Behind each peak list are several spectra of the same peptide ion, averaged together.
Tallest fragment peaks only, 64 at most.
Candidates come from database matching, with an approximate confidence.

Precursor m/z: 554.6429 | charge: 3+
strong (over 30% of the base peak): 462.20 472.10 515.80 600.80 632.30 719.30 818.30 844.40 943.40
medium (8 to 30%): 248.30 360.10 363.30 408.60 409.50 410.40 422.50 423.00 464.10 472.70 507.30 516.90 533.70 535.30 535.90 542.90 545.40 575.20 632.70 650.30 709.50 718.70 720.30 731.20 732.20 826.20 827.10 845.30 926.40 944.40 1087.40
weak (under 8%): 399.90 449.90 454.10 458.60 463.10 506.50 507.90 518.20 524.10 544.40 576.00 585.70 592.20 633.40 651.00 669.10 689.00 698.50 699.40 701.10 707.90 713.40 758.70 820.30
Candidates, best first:
#1 ILVM(ox)SNGLVSGIVDTK (prob. 99%)
PTMs: oxidation on M4 | Calculated monoisotopic mass: 1660.9070 Da | Share of listed intensity explained: 75% | Backbone bonds with an ion: 10 of 15 | Source protein: Galactose/methyl galactoside import ATP-binding protein MglA (mglA, P0AAG8) | Taxon: Escherichia coli
Peak identities:
ion	m/z
y7	719.30
b8	844.40
b9^2	472.10
y6	632.30
b10^2	515.80
y4	462.20
b12^2	600.80
b9	943.40
y8	818.30
b7	731.20
y7 13C	720.30
y7^2	360.10
b11-H2O^2	535.30
b13^2	650.30
y14-H2O^2	709.50
y14^2	718.70
b8 13C	845.30
y11-H2O^2	542.90
y3	363.30
y8^2	409.50
y5	575.20
y2	248.30
b9 13C	944.40
b8^2	423.00
b7 13C	732.20
b11	1087.40
y4 13C	463.10
y13^2	669.10
b11^2	544.40
b14^2	707.90
b7-H2O	713.40

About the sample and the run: In terms of species, the sample is from Escherichia coli. For these spectra the fragmentation method was CID. MS2 resolution: low (0.5 m/z tolerance).